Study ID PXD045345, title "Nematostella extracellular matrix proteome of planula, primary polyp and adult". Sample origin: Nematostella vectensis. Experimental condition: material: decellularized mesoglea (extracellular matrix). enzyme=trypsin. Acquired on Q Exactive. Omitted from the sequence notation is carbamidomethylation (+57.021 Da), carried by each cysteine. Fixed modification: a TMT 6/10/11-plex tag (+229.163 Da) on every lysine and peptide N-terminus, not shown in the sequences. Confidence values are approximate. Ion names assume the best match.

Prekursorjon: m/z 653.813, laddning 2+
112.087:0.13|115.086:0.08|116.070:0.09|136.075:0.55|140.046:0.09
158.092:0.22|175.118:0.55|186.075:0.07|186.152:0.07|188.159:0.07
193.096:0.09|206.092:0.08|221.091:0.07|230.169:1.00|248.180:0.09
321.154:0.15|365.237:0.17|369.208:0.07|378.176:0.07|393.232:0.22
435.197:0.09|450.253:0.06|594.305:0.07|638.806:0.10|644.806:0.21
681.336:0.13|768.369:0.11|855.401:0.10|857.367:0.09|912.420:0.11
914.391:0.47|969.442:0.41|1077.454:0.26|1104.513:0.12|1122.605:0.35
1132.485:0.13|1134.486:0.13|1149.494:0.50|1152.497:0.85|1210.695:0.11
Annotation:
112.087 → Imm-R-NH3
136.075 → Imm-Y
158.092 → y1-NH3
175.118 → y1
193.096 → int GY-CO
221.091 → int GY
230.169 → intact tag
321.154 → y2-NH3
365.237 → a1
378.176 → y3-NH3
393.232 → b1
435.197 → y4-NH3
450.253 → b2
594.305 → b4
644.806 → precursor-H2O(2+)
681.336 → b5
768.369 → b6
855.401 → b7
857.367 → y9
912.420 → b8
914.391 → y10
969.442 → b9
Peptide candidates:
* YGSGSSSGGYR, probability 99%
Mods: only the fixed ones; Calculated monoisotopic mass: 1305.6152 Da; Cleavages seen: 9 of 10; Source protein: Keratin, type II cytoskeletal 1 (KRT1, P04264); Location: 578-588; Organism: Homo sapiens; Observed mass: 1305.611 Da; Specificity: one end was not made by the enzyme; Order not fixed by the main ion series: S3-G4